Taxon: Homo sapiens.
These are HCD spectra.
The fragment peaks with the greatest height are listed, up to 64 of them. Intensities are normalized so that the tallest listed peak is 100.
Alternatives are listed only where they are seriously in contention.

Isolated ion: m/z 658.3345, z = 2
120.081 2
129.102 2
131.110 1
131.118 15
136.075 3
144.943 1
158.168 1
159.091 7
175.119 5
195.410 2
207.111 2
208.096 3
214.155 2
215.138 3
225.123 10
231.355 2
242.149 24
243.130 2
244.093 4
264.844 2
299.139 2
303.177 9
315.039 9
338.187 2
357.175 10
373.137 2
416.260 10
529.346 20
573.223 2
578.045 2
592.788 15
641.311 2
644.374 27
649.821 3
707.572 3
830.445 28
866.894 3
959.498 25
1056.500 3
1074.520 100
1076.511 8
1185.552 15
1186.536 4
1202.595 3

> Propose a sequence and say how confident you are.
LQDEWDLLQR
Confidence: 99%

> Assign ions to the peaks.
1074.520 is y8 | 830.445 is y6 | 644.374 is y5 | 959.498 is y7 | 242.149 is b2 | 529.346 is y4 | 1185.552 is y9-NH3 | 592.788 is y9-H2O^2+ | 225.123 is b2-NH3 | 357.175 is b3 | 416.260 is y3 | 303.177 is y2 | 159.091 is W immonium | 175.119 is y1 | 244.093 is int(QD) | 1202.595 is y9 | 1056.500 is y8-H2O | 649.821 is parent-NH3^2+ | 373.137 is int(QDE) | 214.155 is a2

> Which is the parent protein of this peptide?
tRNA-dihydrouridine(16/17) synthase [NAD(P)(+)]-like (DUS1L, Q6P1R4), residues 122 to 131.

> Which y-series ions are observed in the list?
y1, y2, y3, y4, y5, y6, y7, y8 and y9.